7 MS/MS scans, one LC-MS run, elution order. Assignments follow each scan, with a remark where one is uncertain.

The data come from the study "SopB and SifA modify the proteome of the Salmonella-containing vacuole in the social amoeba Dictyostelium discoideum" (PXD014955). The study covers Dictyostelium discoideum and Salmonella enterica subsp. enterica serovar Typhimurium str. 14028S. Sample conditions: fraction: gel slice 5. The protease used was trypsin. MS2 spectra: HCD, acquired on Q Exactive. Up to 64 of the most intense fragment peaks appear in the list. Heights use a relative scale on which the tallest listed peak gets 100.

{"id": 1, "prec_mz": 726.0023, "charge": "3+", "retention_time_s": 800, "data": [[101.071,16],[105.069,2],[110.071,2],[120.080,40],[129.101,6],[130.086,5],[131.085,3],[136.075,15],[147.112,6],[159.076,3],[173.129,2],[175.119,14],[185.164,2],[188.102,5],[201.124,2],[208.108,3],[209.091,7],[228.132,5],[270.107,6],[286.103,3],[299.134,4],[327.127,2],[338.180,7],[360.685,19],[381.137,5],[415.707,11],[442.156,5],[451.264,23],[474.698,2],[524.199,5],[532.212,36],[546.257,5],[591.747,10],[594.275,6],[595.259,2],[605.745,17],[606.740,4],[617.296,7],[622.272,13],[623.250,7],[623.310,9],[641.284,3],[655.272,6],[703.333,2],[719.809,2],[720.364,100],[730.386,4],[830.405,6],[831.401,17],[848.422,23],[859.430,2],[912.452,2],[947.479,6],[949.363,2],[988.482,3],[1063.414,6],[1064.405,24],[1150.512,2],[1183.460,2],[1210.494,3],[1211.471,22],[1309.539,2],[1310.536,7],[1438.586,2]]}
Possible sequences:
* QPYNHPNDDFVQPGDLYR with an M+1 precursor | high
Molecular formula: C97H135N27O31; Explained intensity: 80%; Protein: Catalase-A (catA, O77229); Neutral mass: 2174.985 Da (M+1 peak)
Fragment assignments: 101.071 is a1 | 110.071 is imm H | 120.080 is imm F | 136.075 is imm Y | 175.119 is y1 | 208.108 is b2-H2O | 209.091 is b2-NH3 | 228.132 is int(VQ) | 270.107 is int(PGD) | 327.127 is int(PND) | 338.180 is y2 | 360.685 is y6^2 | 415.707 is y7-H2O^2 | 442.156 is int(PNDD) | 451.264 is y3 | 474.698 is b8-H2O^2 | 532.212 is b9-H2O^2 | 546.257 is int(PGDLY) | 605.745 is b10-H2O^2 | 622.272 is b5-H2O | 623.250 is b5-NH3 | 623.310 is y5 | 703.333 is y6-NH3 | 720.364 is y6 | 830.405 is y7-H2O | 831.401 is y7-NH3 | 848.422 is y7 | 1063.414 is b9-H2O | 1064.405 is b9-NH3 | 1210.494 is b10-H2O | 1211.471 is b10-NH3 | 1310.536 is b11-NH3 | 1438.586 is b12-NH3

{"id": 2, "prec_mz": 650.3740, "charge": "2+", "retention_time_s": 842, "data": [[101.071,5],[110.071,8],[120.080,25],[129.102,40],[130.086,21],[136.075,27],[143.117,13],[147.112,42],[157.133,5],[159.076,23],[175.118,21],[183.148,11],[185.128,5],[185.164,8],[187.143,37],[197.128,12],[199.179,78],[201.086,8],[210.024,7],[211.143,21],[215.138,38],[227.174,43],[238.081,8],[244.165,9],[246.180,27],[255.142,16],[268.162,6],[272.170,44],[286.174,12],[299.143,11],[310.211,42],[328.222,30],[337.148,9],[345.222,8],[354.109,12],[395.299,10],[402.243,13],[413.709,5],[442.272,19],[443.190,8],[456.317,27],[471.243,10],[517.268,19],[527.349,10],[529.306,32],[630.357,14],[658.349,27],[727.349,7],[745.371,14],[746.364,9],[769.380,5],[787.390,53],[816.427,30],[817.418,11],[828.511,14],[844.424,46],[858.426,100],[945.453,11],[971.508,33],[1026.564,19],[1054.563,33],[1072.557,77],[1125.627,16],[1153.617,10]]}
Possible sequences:
* ILTLAEESGIPR with an M+1 precursor | very high
Molecular formula: C57H99N15O19; Explained intensity: 55%; Protein: Glutamine--fructose-6-phosphate aminotransferase [isomerizing] (DDB_G0286603, Q54LK1); Neutral mass: 1298.733 Da (M+1 peak)
Fragment assignments: 157.133 is int(LA-CO) | 175.118 is y1 | 183.148 is int(IP-CO) | 185.128 is int(LA) | 187.143 is int(LT-CO) | 197.128 is int(LT-H2O) | 199.179 is a2 | 201.086 is int(AE) | 211.143 is int(IP) | 215.138 is int(LT) | 227.174 is b2 | 255.142 is y2-NH3 | 268.162 is int(GIP) | 272.170 is y2 | 286.174 is int(TLA) | 310.211 is b3-H2O | 328.222 is b3 | 442.272 is y4 | 529.306 is y5 | 658.349 is y6 | 769.380 is y7-H2O | 787.390 is y7 | 858.426 is y8 | 971.508 is y9 | 1072.557 is y10

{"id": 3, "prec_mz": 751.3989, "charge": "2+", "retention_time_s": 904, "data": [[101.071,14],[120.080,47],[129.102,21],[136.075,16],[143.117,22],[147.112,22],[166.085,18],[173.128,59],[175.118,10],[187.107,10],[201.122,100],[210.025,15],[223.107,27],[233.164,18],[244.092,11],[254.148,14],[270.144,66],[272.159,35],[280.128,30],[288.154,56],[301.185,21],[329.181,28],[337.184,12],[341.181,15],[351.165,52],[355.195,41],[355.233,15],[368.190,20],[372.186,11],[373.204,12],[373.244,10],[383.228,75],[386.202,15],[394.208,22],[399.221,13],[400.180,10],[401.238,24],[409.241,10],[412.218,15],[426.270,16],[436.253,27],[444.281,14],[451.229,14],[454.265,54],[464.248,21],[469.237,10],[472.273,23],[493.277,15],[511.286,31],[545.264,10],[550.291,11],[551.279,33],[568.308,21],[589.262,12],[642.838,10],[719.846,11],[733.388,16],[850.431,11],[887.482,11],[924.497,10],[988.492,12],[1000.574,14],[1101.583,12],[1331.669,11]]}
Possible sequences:
* GADGVLGSLVSPM[+15.9949]PGK with an M+1 precursor | very low
Neutral mass: 1500.783 Da (M+1 peak)
Fragment assignments: 101.071 is a2 | 129.102 is y1-H2O | 147.112 is y1 | 187.107 is y2-NH3 | 244.092 is b3 | 301.185 is y3 | 372.186 is a5 | 400.180 is b5 | 545.264 is y5 | 568.308 is y6-CH4SO | 988.492 is y10 | 1101.583 is y11

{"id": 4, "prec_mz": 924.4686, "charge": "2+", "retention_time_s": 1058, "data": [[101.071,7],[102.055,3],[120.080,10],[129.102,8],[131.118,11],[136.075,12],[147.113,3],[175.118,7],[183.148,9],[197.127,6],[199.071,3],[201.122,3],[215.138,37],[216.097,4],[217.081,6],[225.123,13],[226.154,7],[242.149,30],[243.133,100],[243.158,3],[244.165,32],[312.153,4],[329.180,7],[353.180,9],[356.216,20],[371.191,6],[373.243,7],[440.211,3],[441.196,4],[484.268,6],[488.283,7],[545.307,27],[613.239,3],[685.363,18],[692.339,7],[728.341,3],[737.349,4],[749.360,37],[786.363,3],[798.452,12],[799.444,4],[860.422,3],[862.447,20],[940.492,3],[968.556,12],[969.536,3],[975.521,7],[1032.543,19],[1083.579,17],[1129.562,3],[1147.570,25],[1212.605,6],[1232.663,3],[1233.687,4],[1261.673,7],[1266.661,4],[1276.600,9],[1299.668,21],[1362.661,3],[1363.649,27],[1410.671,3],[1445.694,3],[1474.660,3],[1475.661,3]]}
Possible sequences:
* IELQSEN[+0.9840]GLLGM[+15.9949]GPFPK with an M+1 precursor | high
Molecular formula: C82H131N19O27S; Explained intensity: 78%; Protein: Probable succinyl-CoA:3-ketoacid coenzyme A transferase, mitochondrial (oxct1, Q54JD9); Neutral mass: 1846.923 Da (M+1 peak)
Fragment assignments: 101.071 is imm Q | 102.055 is imm E | 120.080 is imm F | 129.102 is y1-H2O | 147.113 is y1 | 199.071 is int(SE-H2O) | 215.138 is a2 | 216.097 is int(QS) | 217.081 is int(SE) | 225.123 is b2-H2O | 226.154 is y2-H2O | 242.149 is int(LQ) | 243.133 is b2 | 244.165 is y2 | 329.180 is int(LQS) | 353.180 is int(ELQ-H2O) | 356.216 is b3 | 371.191 is int(ELQ) | 484.268 is b4 | 488.283 is y4 | 545.307 is y5 | 685.363 is y7-CH4SO | 692.339 is y6 | 737.349 is y14-H2O^2 | 749.360 is y7 | 862.447 is y8 | 968.556 is y10-CH4SO | 975.521 is y9 | 1032.543 is y10 | 1083.579 is y11-CH4SO | 1147.570 is y11 | 1276.600 is y12 | 1363.649 is y13 | 1474.660 is y14-NH3 | 1475.661 is y14-NH3 M+1

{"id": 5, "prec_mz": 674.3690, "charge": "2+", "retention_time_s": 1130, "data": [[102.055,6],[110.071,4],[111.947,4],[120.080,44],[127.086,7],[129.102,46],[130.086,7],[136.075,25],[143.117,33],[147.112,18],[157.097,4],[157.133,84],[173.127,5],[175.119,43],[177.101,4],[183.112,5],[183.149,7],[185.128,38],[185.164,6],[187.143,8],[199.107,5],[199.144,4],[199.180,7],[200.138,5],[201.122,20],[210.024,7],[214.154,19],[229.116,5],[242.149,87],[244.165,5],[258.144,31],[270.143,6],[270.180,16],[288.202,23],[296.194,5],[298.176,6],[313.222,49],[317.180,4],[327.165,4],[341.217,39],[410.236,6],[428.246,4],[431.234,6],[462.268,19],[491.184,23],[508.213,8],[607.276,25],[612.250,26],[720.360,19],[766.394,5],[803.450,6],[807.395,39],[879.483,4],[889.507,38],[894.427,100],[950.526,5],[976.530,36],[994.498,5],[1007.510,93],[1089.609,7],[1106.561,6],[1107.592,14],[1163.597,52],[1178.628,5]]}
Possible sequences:
* AIGVLSSLVW[+31.9898]DR | high
Molecular formula: C60H98N16O19; Explained intensity: 63%; Protein: Citrate synthase, mitochondrial (cs, Q553V1); Neutral mass: 1346.723 Da
Fragment assignments: 129.102 is int(GV-CO) | 157.097 is int(GV) | 157.133 is a2 | 173.127 is int(LS-CO) | 175.119 is y1 | 183.112 is int(LS-H2O) | 185.128 is b2 | 201.122 is int(LS) | 214.154 is a3 | 242.149 is b3 | 270.180 is int(IGV) | 313.222 is a4 | 341.217 is b4 | 491.184 is y3-NH3 | 508.213 is y3 | 607.276 is y4 | 720.360 is y5 | 807.395 is y6 | 894.427 is y7 | 1007.510 is y8 | 1163.597 is y10

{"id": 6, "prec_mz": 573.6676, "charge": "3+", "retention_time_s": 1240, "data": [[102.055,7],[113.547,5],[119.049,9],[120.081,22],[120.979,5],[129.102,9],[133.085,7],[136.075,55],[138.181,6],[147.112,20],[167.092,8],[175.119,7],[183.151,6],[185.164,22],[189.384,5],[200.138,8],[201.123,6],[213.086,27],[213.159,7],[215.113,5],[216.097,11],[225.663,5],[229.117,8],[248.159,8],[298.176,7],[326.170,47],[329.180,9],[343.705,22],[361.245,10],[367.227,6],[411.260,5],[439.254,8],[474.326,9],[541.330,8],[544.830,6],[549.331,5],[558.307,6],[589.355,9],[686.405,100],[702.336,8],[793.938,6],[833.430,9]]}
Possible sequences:
* LVSQIYEVVPDILTK with an M+2 precursor | very high
Molecular formula: C80H133N17O24; Explained intensity: 74%; Protein: Citrate synthase, mitochondrial (cs, Q553V1); Neutral mass: 1717.981 Da (M+2 peak)
Fragment assignments: 102.055 is imm E | 129.102 is y1-H2O | 136.075 is imm Y | 147.112 is y1 | 185.164 is a2 | 201.123 is int(EV-CO) | 213.086 is int(PD) | 213.159 is b2 | 216.097 is int(SQ) | 229.117 is int(EV) | 248.159 is y2 | 326.170 is int(PDI) | 329.180 is int(SQI) | 343.705 is y6^2 | 361.245 is y3 | 439.254 is int(PDIL) | 474.326 is y4 | 541.330 is b5 | 589.355 is y5 | 686.405 is y6 | 793.938 is y14-NH3^2 | 833.430 is b7

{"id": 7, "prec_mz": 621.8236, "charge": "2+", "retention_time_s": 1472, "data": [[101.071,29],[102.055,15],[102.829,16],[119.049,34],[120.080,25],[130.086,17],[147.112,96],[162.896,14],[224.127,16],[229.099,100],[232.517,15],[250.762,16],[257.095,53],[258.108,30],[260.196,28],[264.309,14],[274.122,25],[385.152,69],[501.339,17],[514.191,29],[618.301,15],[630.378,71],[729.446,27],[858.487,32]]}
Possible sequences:
* C[+39.9949]LQEVEQLIK | moderate
Neutral mass: 1241.633 Da
Fragment assignments: 101.071 is imm Q | 102.055 is imm E | 130.086 is y1-NH3 | 147.112 is y1 | 229.099 is a2 | 257.095 is b2 | 258.108 is int(QE) | 260.196 is y2 | 385.152 is b3 | 501.339 is y4 | 514.191 is b4 | 630.378 is y5 | 729.446 is y6 | 858.487 is y7